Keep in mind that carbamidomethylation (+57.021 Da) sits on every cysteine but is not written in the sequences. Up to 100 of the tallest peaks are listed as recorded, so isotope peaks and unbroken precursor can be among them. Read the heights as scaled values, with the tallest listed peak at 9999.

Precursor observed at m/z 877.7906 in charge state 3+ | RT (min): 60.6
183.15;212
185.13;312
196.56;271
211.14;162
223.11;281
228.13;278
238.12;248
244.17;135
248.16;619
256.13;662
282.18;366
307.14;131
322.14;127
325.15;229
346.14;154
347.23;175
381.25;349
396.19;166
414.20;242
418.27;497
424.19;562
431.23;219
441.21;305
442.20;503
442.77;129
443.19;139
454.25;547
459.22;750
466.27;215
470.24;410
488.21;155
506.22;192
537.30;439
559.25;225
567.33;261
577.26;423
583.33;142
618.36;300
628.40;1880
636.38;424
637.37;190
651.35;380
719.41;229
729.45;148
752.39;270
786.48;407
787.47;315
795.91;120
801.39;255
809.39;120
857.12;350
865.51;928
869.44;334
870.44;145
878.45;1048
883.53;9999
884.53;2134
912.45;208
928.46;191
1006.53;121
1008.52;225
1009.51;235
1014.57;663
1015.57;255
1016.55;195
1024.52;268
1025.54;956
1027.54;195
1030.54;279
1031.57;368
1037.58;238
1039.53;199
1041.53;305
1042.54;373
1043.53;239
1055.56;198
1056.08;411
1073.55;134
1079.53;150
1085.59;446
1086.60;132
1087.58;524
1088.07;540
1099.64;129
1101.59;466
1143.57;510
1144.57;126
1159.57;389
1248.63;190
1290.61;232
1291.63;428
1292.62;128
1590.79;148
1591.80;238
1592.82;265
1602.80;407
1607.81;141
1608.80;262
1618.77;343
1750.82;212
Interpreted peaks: 248.16 = y2 +TK, 347.23 = y3 +V, 418.27 = y4 +A, 628.40 = y6 +PI, 729.45 = y7 +T, 786.48 = y8 +G, 883.53 = y9 +P, 1014.57 = y10 +M, 1085.59 = y11 +A, 795.91 = y16(2+), 459.22 = b5, 928.46 = b9, 1041.53 = b10 +I, 809.39 = b16(2+), 865.51 = y9-H2O, 441.21 = b5-H2O, 442.20 = b5-NH3, 1024.52 = b10-NH3, 431.23 = a5, 183.15 = int. IP-CO, 185.13 = int. IA, 211.14 = int. IP, 238.12 = int. PGT-H2O, 256.13 = int. PGT, 282.18 = int. PIA, 322.14 = int. SYA, 346.14 = int. GSSN, 381.25 = int. PIAV, 396.19 = int. SNPP, 466.27 = int. PGTPI, 506.22 = int. PGTSY, 537.30 = int. PGTPIA, 577.26 = int. PGTSYA, 583.33 = int. PPM[Oxidation]KI, 884.53 = y9 isotope, 1015.57 = y10 isotope, 1086.60 = y11 isotope
Match: IGSSNPPM[Oxidation]KIPGTSYAMPGTPIAVTK
Certainty: 0.90
Lower-ranked matches: none found
Theoretical neutral mass: 2630.3448 Da
Explained intensity: 58%
Backbone bonds with an ion: 12 of 25
Organism: Sordaria macrospora
Neutral mass: 2630.350 Da

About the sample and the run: Derived from Sordaria macrospora. Sample conditions: strain: R19027 (wild type); genotype: wild type; genome: PRJNA391581; material: mycelium; time: 7 days; medium: BMM liquid medium; method: trypsin digestion, pH 8. Proteolysis: trypsin.